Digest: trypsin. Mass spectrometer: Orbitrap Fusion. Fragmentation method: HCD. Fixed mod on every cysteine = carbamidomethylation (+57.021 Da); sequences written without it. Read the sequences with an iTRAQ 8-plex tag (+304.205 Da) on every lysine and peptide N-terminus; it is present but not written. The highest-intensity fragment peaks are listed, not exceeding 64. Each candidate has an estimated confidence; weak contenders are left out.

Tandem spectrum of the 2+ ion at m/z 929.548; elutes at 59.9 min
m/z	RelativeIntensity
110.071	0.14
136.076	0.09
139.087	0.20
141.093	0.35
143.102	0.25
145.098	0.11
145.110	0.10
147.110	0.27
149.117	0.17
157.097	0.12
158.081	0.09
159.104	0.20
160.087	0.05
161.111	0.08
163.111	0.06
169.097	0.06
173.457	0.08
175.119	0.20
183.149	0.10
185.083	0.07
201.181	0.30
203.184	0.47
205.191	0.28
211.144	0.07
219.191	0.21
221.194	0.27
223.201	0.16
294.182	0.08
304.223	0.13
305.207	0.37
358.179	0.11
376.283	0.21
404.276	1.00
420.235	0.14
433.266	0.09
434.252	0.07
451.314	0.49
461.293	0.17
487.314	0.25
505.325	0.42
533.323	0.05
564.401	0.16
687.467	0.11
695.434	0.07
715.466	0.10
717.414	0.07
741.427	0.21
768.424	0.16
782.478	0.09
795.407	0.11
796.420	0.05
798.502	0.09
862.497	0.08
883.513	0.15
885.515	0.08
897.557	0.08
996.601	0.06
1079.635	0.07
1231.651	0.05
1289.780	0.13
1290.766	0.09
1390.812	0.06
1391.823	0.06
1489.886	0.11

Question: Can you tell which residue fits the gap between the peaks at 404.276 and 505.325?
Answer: Gap of 101.049 observed, consistent with residue mass 101.048 for threonine (T).

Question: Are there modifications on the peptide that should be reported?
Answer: Yes, as follows: oxidation on M5.

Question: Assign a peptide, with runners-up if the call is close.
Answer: VTPIM(+15.99)ITSMLK
Probability: 99%
Alternative assignments: n/a

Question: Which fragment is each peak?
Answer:
358.179: PIM(+15.99) internal
376.283: a1
404.276: b1
433.266: y5-H2O^2
451.314: y1
487.314: b2-H2O
505.325: b2
564.401: y2
687.467: a4
695.434: y3
715.466: b4
782.478: y4
798.502: b5-CH4SO
862.497: b5
883.513: y5
996.601: y6
1079.635: y7-CH4SO
1289.780: y9-CH4SO
1390.812: y10-CH4SO
1391.823: y10-CH4SO M+1

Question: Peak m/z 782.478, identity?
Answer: That peak, m/z 782.478, is y4: the last 4 residues (SMLK), charge 1+.

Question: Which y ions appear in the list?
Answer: y1, y2, y3, y4, y5 and y6.

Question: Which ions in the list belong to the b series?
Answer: b1, b2, b4 and b5.